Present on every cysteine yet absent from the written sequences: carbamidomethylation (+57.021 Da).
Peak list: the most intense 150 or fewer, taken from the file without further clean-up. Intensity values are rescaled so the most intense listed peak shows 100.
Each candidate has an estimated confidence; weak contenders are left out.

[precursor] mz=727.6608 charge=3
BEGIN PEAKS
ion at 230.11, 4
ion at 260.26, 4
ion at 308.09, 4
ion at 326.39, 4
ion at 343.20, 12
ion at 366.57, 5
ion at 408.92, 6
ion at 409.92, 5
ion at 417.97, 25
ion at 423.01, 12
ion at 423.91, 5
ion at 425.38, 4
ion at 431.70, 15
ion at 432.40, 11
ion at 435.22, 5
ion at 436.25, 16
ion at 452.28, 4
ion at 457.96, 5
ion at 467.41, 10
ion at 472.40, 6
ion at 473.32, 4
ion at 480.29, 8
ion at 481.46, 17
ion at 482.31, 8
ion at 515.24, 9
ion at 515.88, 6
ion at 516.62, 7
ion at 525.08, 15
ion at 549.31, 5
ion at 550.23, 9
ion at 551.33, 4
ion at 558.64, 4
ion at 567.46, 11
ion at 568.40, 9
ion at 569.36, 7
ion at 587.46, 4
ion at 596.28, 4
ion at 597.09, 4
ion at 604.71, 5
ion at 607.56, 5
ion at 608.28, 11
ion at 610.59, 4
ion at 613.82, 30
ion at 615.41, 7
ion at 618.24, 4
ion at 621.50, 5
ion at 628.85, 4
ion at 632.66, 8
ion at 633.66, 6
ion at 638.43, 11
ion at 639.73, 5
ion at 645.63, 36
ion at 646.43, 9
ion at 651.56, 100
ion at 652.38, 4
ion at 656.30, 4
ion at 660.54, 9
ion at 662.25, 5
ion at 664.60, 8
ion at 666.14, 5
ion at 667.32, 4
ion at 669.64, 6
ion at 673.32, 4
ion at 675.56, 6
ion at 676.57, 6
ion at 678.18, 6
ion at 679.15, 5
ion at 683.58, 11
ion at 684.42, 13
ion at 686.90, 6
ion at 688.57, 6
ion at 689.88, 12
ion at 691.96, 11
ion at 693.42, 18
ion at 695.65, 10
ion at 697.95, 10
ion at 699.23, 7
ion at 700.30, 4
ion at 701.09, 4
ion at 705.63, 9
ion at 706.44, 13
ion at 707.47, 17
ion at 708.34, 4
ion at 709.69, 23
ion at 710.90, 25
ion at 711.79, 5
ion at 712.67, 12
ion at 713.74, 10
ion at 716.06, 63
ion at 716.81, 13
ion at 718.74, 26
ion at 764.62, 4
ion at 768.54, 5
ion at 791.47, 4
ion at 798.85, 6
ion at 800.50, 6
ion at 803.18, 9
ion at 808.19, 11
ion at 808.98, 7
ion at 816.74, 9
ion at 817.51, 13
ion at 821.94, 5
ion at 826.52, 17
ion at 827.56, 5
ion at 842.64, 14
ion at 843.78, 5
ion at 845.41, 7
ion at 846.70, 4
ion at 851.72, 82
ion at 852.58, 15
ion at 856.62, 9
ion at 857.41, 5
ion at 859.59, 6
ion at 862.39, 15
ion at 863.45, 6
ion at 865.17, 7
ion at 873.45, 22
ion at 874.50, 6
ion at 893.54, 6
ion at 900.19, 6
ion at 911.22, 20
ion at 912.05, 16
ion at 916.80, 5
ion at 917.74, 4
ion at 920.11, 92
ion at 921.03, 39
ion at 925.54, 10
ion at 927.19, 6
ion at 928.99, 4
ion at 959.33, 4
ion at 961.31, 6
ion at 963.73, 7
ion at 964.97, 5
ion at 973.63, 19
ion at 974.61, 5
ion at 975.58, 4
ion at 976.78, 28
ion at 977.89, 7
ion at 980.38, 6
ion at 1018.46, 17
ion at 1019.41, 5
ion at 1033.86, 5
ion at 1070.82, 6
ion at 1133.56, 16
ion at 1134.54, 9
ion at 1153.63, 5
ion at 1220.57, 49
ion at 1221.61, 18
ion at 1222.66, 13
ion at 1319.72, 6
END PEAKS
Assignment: NDIHSASHVSCFNYLSSDK (confidence 0.99)
Modifications: only the fixed ones | Calculated monoisotopic mass: 2179.9593 Da | Precursor mass error: +0.6 ppm | Matched intensity: 39% | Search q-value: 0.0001 | Protein: LicD/FKTN/FKRP nucleotidyltransferase domain-containing protein (Tb11.01.6180, Q381Y0) | Organism: Trypanosoma brucei | Residues the ladder does not order: N1-D2, S5-A6, S7-H8, N13-L15, S16-K19
Annotated peaks:
| m/z | ion |
|---|---|
| 436.25 | y4 |
| 826.52 | y7 |
| 973.63 | y8 |
| 1133.56 | y9 |
| 567.46 | y9²⁺ |
| 1220.57 | y10 |
| 1319.72 | y11 |
| 660.54 | y11²⁺ |
| 851.72 | y15²⁺ |
| 920.11 | y16²⁺ |
| 613.82 | y16³⁺ |
| 976.78 | y17²⁺ |
| 230.11 | b2 |
| 343.20 | b3 |
| 480.29 | b4 |
| 638.43 | b6 |
| 862.39 | b8 |
| 431.70 | b8²⁺ |
| 481.46 | b9²⁺ |
| 525.08 | b10²⁺ |
| 873.45 | b15²⁺ |
| 550.23 | b5-NH3 |
| 845.41 | b8-NH3 |
| 651.56 | y17³⁺ or y11-H2O²⁺ |
| 808.19 | y14²⁺ or b14-H2O²⁺ |
| 551.33 | b5-NH3 M+1 |
| 827.56 | y7 M+1 |
| 863.45 | b8 M+1 |
| 974.61 | y8 M+1 |
| 1134.54 | y9 M+1 |
| 1221.61 | y10 M+1 |

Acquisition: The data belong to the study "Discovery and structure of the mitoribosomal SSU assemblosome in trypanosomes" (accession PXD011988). Organism of origin: Trypanosoma brucei brucei TREU927. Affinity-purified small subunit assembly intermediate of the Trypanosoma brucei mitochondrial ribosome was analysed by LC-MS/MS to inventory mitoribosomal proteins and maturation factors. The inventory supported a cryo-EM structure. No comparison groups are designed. Experimental condition: strain: TREU927; material: affinity-purified mitoribosomal small subunit assembly intermediate. Enzymatic digestion was performed using trypsin. What were the spectra measured on? LTQ Orbitrap Elite. Expect fragment mass errors of up to 0.5 m/z.